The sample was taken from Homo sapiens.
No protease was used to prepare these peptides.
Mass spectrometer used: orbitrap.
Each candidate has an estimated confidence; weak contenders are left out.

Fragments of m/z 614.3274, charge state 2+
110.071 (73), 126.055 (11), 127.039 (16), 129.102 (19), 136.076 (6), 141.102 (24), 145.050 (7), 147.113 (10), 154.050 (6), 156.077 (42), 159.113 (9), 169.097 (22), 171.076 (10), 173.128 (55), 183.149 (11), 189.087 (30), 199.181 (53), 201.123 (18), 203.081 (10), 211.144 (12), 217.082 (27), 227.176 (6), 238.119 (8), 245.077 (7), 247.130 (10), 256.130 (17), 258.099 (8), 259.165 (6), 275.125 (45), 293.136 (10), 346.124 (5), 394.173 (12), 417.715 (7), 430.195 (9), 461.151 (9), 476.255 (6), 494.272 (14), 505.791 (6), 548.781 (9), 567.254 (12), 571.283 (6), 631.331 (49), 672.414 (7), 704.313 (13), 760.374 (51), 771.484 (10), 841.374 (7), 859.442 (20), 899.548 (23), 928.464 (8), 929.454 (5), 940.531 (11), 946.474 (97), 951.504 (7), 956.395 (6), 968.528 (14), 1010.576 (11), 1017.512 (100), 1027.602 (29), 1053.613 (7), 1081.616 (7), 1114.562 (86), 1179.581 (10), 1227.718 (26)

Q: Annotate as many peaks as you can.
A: [(494.272, "y4"), (631.331, "y5 +H"), (760.374, "y6 +E"), (859.442, "y7 +V"), (946.474, "y8 +S"), (1017.512, "y9 +A"), (1114.562, "y10 +P"), (211.144, "b2 +IP"), (928.464, "y8-H2O"), (929.454, "y8-NH3"), (548.781, "y10-H2O++"), (183.149, "a2"), (141.102, "internal-PA-CO"), (169.097, "internal-PA"), (238.119, "internal-PAS-H2O"), (256.130, "internal-PAS"), (110.071, "imm. H"), (136.076, "imm. Y")]

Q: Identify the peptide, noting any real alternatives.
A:
* IPASVEHGRVY: 0.99

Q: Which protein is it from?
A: 3 beta-hydroxysteroid dehydrogenase type 7 (HSD3B7, Q9H2F3), residues 220 to 230.

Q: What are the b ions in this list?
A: b2.

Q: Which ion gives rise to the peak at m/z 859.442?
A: m/z 859.442 is labelled y7, which refers to the last 7 residues (VEHGRVY), charge 1+.